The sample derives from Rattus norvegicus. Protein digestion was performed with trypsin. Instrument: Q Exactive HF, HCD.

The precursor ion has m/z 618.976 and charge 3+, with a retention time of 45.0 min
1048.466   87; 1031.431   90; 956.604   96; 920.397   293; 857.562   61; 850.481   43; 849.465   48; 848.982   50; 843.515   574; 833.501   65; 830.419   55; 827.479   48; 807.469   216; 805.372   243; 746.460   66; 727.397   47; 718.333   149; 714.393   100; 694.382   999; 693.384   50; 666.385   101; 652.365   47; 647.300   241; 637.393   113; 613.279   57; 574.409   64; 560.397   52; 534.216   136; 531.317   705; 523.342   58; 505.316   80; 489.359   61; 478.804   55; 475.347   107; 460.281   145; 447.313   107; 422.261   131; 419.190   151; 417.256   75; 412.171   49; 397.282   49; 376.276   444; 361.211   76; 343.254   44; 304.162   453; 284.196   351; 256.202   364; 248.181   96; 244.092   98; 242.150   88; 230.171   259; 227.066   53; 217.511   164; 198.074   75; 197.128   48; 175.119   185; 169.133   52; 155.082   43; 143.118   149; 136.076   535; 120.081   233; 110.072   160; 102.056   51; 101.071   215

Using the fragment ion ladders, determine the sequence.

The precursor ion (m/z 618.976, charge 3+) has a neutral mass of 1853.906 Da.

y-ion series, C-terminus onward, starting at 19.018 (water plus a proton):
y1 175.119: +156.101 = R
y2 304.162: +129.043 = E
y3 419.190: +115.028 = D
y4 534.216: +115.026 = D
y5 647.300: +113.084 = L/I
y6 718.333: +71.033 = A
y7 805.372: +87.039 = S
y8 920.397: +115.025 = D
Intact peptide (MH+) less the final y ion: 934.52 = residues left unassigned

Beginning at a proton (1.007), read the b ions from the N-terminus:
b1 361.211: +360.204 = M with the terminal +229.16
b2 460.281: +99.070 = V
b3 531.317: +71.036 = A
b4 694.382: +163.065 = Y
b5 807.469: +113.087 = L/I

Given the precursor mass, the b ion at 807.469 and the y ion at 920.397 break bonds that are 128.05 apart: Q

The peptide that matches is (tmt)-MVAYLQDSALDDER, with a calculated mass of 1853.903 Da. Telling L from I takes more than these masses.

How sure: 99%
Peak labels:
101.071 imm. Q
102.056 imm. E
136.076 imm. Y
175.119 y1
230.171 cleaved tag
242.150 int LQ
244.092 int QD
304.162 y2
361.211 b1
419.190 y3
460.281 b2
531.317 b3
534.216 y4
647.300 y5
666.385 a4
694.382 b4
718.333 y6
805.372 y7
807.469 b5
920.397 y8
1031.431 y9-NH3